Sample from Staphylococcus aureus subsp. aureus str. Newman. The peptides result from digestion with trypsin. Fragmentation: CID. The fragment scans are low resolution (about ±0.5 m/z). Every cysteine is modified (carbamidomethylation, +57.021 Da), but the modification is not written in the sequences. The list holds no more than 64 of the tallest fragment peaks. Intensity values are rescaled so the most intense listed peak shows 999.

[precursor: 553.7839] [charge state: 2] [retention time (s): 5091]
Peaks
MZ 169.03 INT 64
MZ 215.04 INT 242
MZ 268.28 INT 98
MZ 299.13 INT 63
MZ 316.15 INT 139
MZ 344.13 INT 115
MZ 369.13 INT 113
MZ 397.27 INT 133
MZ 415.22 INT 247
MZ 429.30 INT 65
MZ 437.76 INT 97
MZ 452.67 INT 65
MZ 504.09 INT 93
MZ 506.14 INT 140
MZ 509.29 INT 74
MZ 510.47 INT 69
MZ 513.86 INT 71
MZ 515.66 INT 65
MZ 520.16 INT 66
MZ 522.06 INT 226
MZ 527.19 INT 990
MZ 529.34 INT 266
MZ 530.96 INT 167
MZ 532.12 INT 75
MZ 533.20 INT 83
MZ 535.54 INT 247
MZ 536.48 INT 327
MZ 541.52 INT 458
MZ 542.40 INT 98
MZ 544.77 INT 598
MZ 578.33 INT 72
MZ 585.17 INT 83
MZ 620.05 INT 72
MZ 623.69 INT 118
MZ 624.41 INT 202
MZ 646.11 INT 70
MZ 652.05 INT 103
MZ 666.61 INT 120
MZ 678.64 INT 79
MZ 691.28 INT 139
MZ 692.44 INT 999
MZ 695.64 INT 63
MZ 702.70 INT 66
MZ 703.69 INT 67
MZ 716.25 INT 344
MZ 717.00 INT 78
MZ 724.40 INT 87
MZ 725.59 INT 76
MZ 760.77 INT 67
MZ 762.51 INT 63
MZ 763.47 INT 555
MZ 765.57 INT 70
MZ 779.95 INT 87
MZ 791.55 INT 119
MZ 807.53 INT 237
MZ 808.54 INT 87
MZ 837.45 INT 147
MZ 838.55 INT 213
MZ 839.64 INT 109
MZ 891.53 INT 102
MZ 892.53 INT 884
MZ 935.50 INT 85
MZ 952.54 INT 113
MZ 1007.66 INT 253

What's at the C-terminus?
The residue is lysine (K).

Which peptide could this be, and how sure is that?
VDEAYNFLK[Label:13C(6)15N(2)] 0.99

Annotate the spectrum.
215.04: b2 | 268.28: y2 | 316.15: a3 | 344.13: b3 | 397.27: y3-18 or b4-18 | 415.22: b4 or y3 | 529.34: y4 | 544.77: p-18^2 | 578.33: b5 | 692.44: y5 | 763.47: y6 | 892.53: y7 | 935.50: b8-17 | 952.54: b8 | 1007.66: y8

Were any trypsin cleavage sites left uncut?
Missed sites: 0.

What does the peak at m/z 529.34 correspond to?
mz=529.34; ion=y4; description=the last 4 residues (NFLK), charge 1+

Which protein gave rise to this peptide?
Small ribosomal subunit protein uS2 (rpsB, A6QGF6), residues 50 to 58.

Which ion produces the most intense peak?
The peak at m/z 692.44 is assigned to y5, which represents the last 5 residues (YNFLK), charge 1+.